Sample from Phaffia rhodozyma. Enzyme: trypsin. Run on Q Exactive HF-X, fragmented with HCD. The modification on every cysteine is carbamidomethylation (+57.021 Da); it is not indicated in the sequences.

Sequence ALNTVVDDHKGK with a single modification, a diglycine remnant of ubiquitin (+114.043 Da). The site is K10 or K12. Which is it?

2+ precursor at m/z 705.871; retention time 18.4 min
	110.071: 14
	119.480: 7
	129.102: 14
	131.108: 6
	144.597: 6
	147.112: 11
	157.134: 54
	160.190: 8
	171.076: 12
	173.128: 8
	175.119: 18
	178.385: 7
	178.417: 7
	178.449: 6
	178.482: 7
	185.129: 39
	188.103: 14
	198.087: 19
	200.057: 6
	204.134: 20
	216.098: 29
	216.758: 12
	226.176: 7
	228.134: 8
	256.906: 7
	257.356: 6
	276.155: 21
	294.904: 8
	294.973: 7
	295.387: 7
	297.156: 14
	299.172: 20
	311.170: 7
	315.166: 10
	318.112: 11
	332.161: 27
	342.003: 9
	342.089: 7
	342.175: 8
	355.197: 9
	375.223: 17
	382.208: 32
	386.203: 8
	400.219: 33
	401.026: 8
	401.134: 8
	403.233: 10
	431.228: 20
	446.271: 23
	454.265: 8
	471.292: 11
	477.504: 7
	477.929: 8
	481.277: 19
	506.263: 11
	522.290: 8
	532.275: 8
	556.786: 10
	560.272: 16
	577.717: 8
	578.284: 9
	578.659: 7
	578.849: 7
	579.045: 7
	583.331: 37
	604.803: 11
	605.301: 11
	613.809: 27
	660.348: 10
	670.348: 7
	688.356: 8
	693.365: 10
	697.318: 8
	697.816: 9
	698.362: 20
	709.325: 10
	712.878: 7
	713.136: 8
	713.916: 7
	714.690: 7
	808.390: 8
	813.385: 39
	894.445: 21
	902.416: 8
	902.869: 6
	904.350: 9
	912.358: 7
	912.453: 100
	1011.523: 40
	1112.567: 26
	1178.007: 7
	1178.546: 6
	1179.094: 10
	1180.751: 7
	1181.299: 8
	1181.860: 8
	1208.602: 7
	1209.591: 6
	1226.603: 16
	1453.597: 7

K10 is the site: ALNTVVDDHK[GG]GK. The modification must be on K10, not on K12, to fit y1 at 147.112 and y2 at 204.134.

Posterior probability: 0.99
Assigned peaks:
y7: 912.453
a2: 157.134
y8: 1011.523
y6: 813.385
b2: 185.129
y4: 583.331
b4: 400.219
b4-H2O: 382.208
internal NT: 216.098
y10 2+: 613.809
y9: 1112.567
y3: 446.271
y7-H2O: 894.445
y2: 204.134
b3: 299.172
y5: 698.362
internal NT-H2O: 198.087
b5-H2O: 481.277
y10: 1226.603
internal NT-CO: 188.103
immonium H: 110.071
y1-H2O: 129.102
internal NTV-H2O: 297.156
y1: 147.112
y10-NH3 2+: 605.301
y8 2+: 506.263
y10-H2O 2+: 604.803
internal NTV: 315.166
y9 2+: 556.786
internal LN: 228.134
y11 2+: 670.348
y10-H2O: 1208.602
y10-NH3: 1209.591